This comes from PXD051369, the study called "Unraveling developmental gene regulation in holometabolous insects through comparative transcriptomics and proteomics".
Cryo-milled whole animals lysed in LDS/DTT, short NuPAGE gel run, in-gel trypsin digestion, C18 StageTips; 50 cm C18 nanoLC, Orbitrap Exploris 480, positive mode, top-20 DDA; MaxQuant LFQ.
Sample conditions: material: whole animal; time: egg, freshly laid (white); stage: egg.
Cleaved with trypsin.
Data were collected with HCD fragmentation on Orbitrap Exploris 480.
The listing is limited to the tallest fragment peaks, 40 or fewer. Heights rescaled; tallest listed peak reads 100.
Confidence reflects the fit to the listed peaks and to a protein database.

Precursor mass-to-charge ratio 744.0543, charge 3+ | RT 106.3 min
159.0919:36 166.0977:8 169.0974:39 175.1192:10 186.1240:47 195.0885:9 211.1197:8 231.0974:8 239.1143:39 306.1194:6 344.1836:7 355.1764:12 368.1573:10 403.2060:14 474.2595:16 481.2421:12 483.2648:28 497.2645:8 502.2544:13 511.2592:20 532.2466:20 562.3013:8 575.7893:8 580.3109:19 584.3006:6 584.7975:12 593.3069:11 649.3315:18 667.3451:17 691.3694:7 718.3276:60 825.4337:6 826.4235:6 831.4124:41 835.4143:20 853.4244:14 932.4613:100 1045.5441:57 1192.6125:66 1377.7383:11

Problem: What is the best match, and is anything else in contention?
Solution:
1. HTELVSWK(cam)FITLWENNR (0.90)

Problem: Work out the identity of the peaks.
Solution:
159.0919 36 W immonium
166.0977 8 unassigned
169.0974 39 unassigned
175.1192 10 y1
186.1240 47 unassigned
195.0885 9 unassigned
211.1197 8 a2
231.0974 8 internal TE
239.1143 39 b2
306.1194 6 unassigned
344.1836 7 internal TEL
355.1764 12 unassigned
368.1573 10 b3
403.2060 14 y3
474.2595 16 unassigned
481.2421 12 b4
483.2648 28 unassigned
497.2645 8 unassigned
502.2544 13 unassigned
511.2592 20 b8-NH3²⁺
532.2466 20 y4
562.3013 8 b5-H2O
575.7893 8 unassigned
580.3109 19 b5
584.3006 6 b9-H2O²⁺
584.7975 12 b9-NH3²⁺
593.3069 11 b9²⁺
649.3315 18 b6-H2O
667.3451 17 b6
691.3694 7 b11-H2O²⁺
718.3276 60 y5
825.4337 6 unassigned
826.4235 6 unassigned
831.4124 41 y6
835.4143 20 b7-H2O
853.4244 14 b7
932.4613 100 y7
1045.5441 57 y8
1192.6125 66 y9
1377.7383 11 y10